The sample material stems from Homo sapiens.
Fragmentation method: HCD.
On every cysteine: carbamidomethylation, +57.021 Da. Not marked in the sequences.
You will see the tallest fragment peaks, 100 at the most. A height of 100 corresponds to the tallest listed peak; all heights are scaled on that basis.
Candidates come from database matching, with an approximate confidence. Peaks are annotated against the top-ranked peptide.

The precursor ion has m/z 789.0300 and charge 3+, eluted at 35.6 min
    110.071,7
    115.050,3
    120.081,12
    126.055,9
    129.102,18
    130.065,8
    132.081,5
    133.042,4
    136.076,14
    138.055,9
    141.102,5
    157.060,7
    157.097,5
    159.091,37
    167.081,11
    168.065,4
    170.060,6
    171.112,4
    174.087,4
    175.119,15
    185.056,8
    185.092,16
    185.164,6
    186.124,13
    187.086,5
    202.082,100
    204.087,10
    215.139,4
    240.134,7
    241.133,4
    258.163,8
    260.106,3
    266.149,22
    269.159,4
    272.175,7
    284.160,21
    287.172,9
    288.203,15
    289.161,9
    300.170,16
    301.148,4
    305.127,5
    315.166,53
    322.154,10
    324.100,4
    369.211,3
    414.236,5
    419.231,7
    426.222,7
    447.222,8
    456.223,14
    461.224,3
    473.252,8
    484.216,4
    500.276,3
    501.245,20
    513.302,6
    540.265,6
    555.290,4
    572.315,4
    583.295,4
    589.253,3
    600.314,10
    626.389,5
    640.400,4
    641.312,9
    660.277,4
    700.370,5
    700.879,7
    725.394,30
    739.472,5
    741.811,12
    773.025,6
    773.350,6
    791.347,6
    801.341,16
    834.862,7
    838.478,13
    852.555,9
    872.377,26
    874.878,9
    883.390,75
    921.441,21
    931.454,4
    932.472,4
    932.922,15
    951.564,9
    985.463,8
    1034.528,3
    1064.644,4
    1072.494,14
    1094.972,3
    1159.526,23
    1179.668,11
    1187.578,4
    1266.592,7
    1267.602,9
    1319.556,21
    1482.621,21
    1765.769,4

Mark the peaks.
175.119,y1
289.161,y2
426.222,y3
540.265,y4
641.312,y5
801.341,y6
872.377,y7
985.463,y8
1072.494,y9
1159.526,y10
1319.556,y11
660.277,y11^2
1482.621,y12
741.811,y12^2
791.347,y13^2
834.862,y14^2
1765.769,y15
883.390,y15^2
932.922,y16^2
202.082,b2
315.166,b3
501.245,b4
600.314,b5
874.878,y15-NH3^2
185.056,b2-NH3
484.216,b4-NH3
174.087,a2
287.172,a3
473.252,a4
572.315,a5
157.097,PS-CO internal
167.081,PS-H2O internal
185.092,PS internal
266.149,VPS-H2O internal
272.175,LW-CO internal
284.160,VPS internal
300.170,LW internal
324.100,YC internal
447.222,PSVY internal
110.071,immonium H
133.042,immonium C(cam)
136.076,immonium Y
159.091,immonium W

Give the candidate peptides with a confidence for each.
SNLWVPSVYCSSLACTNHNR
Reliability: very strong, 99%

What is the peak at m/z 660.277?
It is y11^2 at m/z 660.277: the last 11 residues (CSSLACTNHNR), charge 2+.